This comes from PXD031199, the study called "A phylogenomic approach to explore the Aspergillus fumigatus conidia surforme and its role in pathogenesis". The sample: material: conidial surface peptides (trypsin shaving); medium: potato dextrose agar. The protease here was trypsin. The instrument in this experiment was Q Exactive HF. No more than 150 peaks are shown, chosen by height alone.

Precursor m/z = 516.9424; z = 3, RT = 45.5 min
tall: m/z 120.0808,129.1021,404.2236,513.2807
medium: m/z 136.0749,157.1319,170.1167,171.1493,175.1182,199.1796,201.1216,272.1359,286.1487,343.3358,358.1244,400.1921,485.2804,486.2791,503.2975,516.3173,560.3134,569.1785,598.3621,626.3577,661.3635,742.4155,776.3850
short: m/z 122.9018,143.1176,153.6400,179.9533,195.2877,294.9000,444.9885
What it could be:
1. DRQIIFDTGVTQR 0.99
Chemical formula: C66H109N21O22 | Theoretical neutral mass: 1547.8056 Da | Share of listed intensity explained: 65% | Cleavages seen: 10 of 12 | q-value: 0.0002 | Observed mass: 1547.805 Da | Order taken from the database: D1-R2, T11-Q12
Assignments:
m/z 120.08: Imm-F
m/z 175.12: y1
m/z 201.12: internal VT
m/z 272.14: b2
m/z 286.15: y2-NH3
m/z 400.19: b3
m/z 404.22: y3
m/z 485.28: y4-H2O
m/z 486.28: y4-H2O isotope
m/z 503.30: y4
m/z 513.28: b4
m/z 560.31: y5
m/z 598.36: a5
m/z 626.36: b5
m/z 661.36: y6
m/z 776.39: y7